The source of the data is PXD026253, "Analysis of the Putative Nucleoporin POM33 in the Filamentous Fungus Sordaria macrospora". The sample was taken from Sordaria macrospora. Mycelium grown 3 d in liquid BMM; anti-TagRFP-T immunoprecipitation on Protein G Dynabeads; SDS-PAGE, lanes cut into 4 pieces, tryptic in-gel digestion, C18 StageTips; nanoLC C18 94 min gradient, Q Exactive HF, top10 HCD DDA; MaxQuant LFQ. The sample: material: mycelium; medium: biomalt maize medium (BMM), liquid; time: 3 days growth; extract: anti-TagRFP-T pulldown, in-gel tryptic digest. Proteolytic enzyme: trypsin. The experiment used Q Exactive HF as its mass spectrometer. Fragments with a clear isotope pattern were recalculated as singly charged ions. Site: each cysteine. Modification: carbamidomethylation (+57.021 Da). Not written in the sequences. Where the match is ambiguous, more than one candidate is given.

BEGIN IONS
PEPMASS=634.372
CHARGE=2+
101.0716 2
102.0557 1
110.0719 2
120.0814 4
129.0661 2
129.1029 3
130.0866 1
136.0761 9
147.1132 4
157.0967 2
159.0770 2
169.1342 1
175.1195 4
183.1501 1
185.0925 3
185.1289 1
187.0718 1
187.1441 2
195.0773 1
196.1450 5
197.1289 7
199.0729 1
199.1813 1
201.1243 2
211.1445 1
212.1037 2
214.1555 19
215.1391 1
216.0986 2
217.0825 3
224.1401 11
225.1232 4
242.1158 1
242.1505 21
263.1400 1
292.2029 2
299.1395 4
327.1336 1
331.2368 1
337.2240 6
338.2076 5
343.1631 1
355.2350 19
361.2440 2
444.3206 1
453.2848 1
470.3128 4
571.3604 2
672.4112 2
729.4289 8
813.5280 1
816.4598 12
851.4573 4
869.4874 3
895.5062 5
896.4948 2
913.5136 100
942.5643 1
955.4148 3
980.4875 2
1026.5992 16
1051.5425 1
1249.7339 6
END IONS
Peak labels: 175.1195 = y1, 470.3128 = y4, 571.3604 = y5, 672.4112 = y6, 729.4289 = y7, 816.4598 = y8, 913.5136 = y9, 1026.5992 = y10, 242.1505 = b2, 355.2350 = b3, 453.2848 = y4-NH3, 896.4948 = y9-NH3, 224.1401 = b2-H2O, 225.1232 = b2-NH3, 337.2240 = b3-H2O, 338.2076 = b3-NH3, 101.0716 = a1, 214.1555 = a2, 157.0967 = internal PS-CO, 159.0770 = internal GT, 169.1342 = internal PV-CO, 183.1501 = internal LP-CO, 185.0925 = internal PS, 197.1289 = internal PV, 211.1445 = internal LP, 242.1158 = internal PSG, 343.1631 = internal PSGT
Putative peptide: QLLPSGTTPVVR
Probability: 99%
Modified residues: none
Theoretical neutral mass: 1266.7296 Da
Backbone bonds with an ion: 8 of 11
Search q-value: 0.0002
Source protein: Squalene monooxygenase (SMACR_00934, A0A8S8ZTE7)
Stretches of unproven order: Q1-L2, P9-V11